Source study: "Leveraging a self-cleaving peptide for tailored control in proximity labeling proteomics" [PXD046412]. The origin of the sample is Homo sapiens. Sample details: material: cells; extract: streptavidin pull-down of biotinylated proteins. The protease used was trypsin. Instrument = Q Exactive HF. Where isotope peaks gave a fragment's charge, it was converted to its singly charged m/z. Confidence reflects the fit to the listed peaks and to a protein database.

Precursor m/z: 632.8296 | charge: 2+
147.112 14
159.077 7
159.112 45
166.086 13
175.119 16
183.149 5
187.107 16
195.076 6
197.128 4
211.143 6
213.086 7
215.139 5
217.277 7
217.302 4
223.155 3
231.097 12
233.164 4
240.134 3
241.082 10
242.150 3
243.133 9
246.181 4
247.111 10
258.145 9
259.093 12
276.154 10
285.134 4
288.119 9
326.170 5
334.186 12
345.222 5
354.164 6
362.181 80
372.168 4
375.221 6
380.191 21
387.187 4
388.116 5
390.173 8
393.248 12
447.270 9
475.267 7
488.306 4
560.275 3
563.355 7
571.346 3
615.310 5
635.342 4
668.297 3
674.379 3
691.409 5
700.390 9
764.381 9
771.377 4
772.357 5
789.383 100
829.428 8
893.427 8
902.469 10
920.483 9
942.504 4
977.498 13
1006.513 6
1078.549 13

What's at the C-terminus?
The residue is lysine (K).

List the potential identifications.
SVTGGGDQGIFVK (confident, 99%)

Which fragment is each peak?
159.112  a2
187.107  b2
147.112  y1
977.498  y10
1078.549  y11
393.248  y3
902.469  y9-H2O
258.145  internal VTG
920.483  y9
563.355  y5
691.409  y6
246.181  y2
240.134  internal VTG-H2O
674.379  y6-NH3

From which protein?
Protein AHNAK2 (AHNAK2, Q8IVF2), residues 127 to 139.

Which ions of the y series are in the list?
y1, y2, y3, y5, y6, y9, y10 and y11.